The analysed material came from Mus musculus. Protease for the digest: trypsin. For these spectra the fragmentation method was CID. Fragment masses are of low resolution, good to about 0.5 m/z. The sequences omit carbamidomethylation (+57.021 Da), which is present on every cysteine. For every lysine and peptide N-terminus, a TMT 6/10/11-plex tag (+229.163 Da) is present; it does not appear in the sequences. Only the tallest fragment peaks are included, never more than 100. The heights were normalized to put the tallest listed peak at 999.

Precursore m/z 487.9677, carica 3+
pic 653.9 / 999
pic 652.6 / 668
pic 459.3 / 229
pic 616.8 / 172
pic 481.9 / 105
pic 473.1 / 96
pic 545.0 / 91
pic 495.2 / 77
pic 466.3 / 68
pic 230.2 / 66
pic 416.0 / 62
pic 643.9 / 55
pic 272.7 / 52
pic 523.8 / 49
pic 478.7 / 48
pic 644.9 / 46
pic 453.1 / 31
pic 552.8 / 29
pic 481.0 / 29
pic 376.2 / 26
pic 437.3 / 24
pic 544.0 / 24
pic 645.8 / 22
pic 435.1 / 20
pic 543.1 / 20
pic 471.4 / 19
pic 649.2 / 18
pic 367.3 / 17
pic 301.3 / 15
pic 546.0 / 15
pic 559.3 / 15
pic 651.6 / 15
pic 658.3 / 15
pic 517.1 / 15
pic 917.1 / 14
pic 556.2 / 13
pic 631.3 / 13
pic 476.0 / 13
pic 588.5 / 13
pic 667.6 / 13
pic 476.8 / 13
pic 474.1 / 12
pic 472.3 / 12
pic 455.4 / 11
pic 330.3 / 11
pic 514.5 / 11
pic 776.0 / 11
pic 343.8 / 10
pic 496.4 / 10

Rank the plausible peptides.
GEESKPK (highly likely, 95%)

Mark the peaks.
376.2 y1, 473.1 y2, 459.3 y4++, 523.8 y5++, 416.0 b2, 545.0 b3, 495.2 b5++, 481.9 p-H2O+++, 474.1 y2 iso1, 546.0 b3 iso1

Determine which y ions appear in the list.
y1, y2, y4 and y5.

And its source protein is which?
Chromobox protein homolog 1 (Cbx1, P83917), residues 95 to 101.

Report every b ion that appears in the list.
b2, b3 and b5.

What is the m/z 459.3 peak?
mz=459.3; ion=y4++; description=the last 4 residues (SKPK), charge 2+